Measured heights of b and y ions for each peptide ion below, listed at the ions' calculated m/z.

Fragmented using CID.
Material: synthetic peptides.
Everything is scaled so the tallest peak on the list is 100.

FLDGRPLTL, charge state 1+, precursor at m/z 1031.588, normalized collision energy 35
443.286, int 5 [y4]
589.309, int 16 [b5]
656.409, int 100 [y6]
771.436, int 4 [y7]
799.446, int 2 [b7]
900.494, int 8 [b8]

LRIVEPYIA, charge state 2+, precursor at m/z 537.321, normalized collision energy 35
203.139, int 2 [y2]
436.255, int 3 [b7^2+]
463.255, int 8 [y4]
482.345, int 3 [b4]
492.797, int 100 [b8^2+]
592.298, int 2 [y5]
611.388, int 10 [b5]
871.504, int 13 [b7]

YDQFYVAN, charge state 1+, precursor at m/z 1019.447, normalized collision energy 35
407.156, int 2 [b3]
466.230, int 7 [y4]
554.225, int 7 [b4]
613.298, int 4 [y5]
717.288, int 29 [b5]
741.357, int 9 [y6]
816.356, int 100 [b6]
856.384, int 1 [y7]
887.393, int 86 [b7]

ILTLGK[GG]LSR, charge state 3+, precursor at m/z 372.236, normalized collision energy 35
175.119, int 2 [y1]
227.175, int 17 [b2]
262.151, int 8 [y2]
309.190, int 3 [y4^2+]
328.223, int 12 [b3]
337.701, int 16 [y5^2+]
375.235, int 6 [y3]
394.243, int 8 [y6^2+]
427.279, int 2 [b7^2+]
444.767, int 100 [y7^2+]
501.309, int 29 [y8^2+]
674.394, int 8 [y5]

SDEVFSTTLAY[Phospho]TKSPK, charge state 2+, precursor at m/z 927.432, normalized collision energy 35
331.198, int 21 [y3]
332.109, int 13 [b3]
431.177, int 12 [b4]
459.293, int 5 [y4]
494.249, int 3 [y8^2+]
544.773, int 5 [y9^2+]
560.340, int 27 [y5]
578.246, int 16 [b5]
595.297, int 7 [y10^2+]
638.813, int 13 [y11^2+]
665.278, int 7 [b6]
712.347, int 29 [y12^2+]
762.337, int 41 [b13^2+]
766.325, int 11 [b7]
803.370, int 59 [y6]
805.853, int 7 [b14^2+]
826.403, int 28 [y14^2+]
854.379, int 23 [b15^2+]
867.373, int 9 [b8]
874.407, int 100 [y7]
883.916, int 18 [y15^2+]
980.457, int 4 [b9]
987.491, int 50 [y8]
1051.494, int 7 [b10]
1088.539, int 59 [y9]
1189.586, int 37 [y10]
1276.618, int 63 [y11]
1294.524, int 9 [b11]
1395.572, int 5 [b12]
1423.687, int 29 [y12]
1522.755, int 3 [y13]
1523.667, int 11 [b13]
1610.699, int 8 [b14]
1707.751, int 6 [b15]

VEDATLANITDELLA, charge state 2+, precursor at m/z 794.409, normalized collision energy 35
316.223, int 4 [y3]
344.145, int 4 [b3]
415.182, int 9 [b4]
445.266, int 4 [y4]
516.230, int 13 [b5]
560.293, int 7 [y5]
629.314, int 48 [b6]
661.340, int 52 [y6]
700.351, int 100 [b7]
774.424, int 37 [y7]
814.394, int 20 [b8]
888.467, int 61 [y8]
927.478, int 59 [b9]
959.504, int 52 [y9]
1028.526, int 13 [b10]
1072.589, int 24 [y10]
1143.553, int 4 [b11]
1173.636, int 13 [y11]
1272.595, int 30 [b12]
1359.700, int 17 [y13]
1385.679, int 61 [b13]

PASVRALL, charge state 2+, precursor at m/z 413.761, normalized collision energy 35
132.102, int 4 [y1]
169.097, int 27 [b2]
245.186, int 2 [y2]
256.129, int 8 [b3]
291.672, int 5 [b6^2+]
316.223, int 1 [y3]
348.214, int 65 [b7^2+]
355.198, int 2 [b4]
472.324, int 8 [y4]
511.299, int 3 [b5]
571.393, int 9 [y5]
582.336, int 5 [b6]
658.425, int 100 [y6]
695.420, int 14 [b7]
729.462, int 32 [y7]

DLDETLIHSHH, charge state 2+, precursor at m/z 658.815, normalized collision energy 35
229.118, int 9 [b2]
293.136, int 11 [y2]
315.659, int 3 [y5^2+]
344.145, int 26 [b3]
372.201, int 3 [y6^2+]
380.168, int 35 [y3]
422.725, int 6 [y7^2+]
469.235, int 14 [b8^2+]
473.188, int 11 [b4]
487.246, int 45 [y8^2+]
512.751, int 8 [b9^2+]
517.227, int 98 [y4]
544.760, int 44 [y9^2+]
574.235, int 26 [b5]
581.280, int 17 [b10^2+]
601.302, int 65 [y10^2+]
630.311, int 100 [y5]
687.320, int 35 [b6]
743.395, int 48 [y6]
800.404, int 31 [b7]
844.442, int 55 [y7]
937.463, int 49 [b8]
973.485, int 15 [y8]
1024.495, int 16 [b9]
1088.512, int 22 [y9]
1161.553, int 78 [b10]

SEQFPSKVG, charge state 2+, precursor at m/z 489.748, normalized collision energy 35
175.108, int 18 [y2]
217.082, int 23 [b2]
244.147, int 4 [y5^2+]
303.203, int 19 [y3]
317.682, int 2 [y6^2+]
345.140, int 42 [b3]
381.711, int 42 [y7^2+]
390.235, int 8 [y4]
402.698, int 8 [b7^2+]
446.232, int 8 [y8^2+]
452.232, int 100 [b8^2+]
589.262, int 4 [b5]
634.356, int 46 [y6]
676.294, int 7 [b6]
762.414, int 31 [y7]
804.389, int 30 [b7]

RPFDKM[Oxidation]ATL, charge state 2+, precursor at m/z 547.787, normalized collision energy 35
233.150, int 2 [y2]
254.161, int 2 [b2]
401.230, int 1 [b3]
431.716, int 4 [b7^2+]
451.222, int 2 [y4]
482.239, int 10 [b8^2+]
516.257, int 100 [b4]
579.317, int 3 [y5]
644.352, int 4 [b5]
791.387, int 2 [b6]
862.424, int 2 [b7]
938.465, int 1 [y8]

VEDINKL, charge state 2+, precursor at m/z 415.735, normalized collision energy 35
132.102, int 29 [y1]
229.118, int 8 [b2]
244.166, int 2 [y4^2+]
260.197, int 16 [y2]
301.679, int 8 [y5^2+]
344.145, int 2 [b3]
350.187, int 10 [b6^2+]
366.200, int 2 [y6^2+]
374.240, int 100 [y3]
457.229, int 1 [b4]
487.324, int 14 [y4]
571.272, int 2 [b5]
602.351, int 28 [y5]
699.367, int 8 [b6]

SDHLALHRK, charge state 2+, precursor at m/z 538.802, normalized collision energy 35
303.214, int 4 [y2]
340.125, int 11 [b3]
369.243, int 3 [y6^2+]
437.772, int 100 [y7^2+]
440.273, int 10 [y3]
453.209, int 10 [b4]
465.749, int 21 [b8^2+]
495.286, int 3 [y8^2+]
524.246, int 11 [b5]
553.357, int 12 [y4]
624.394, int 28 [y5]
637.330, int 7 [b6]
737.478, int 13 [y6]
774.389, int 4 [b7]
930.490, int 4 [b8]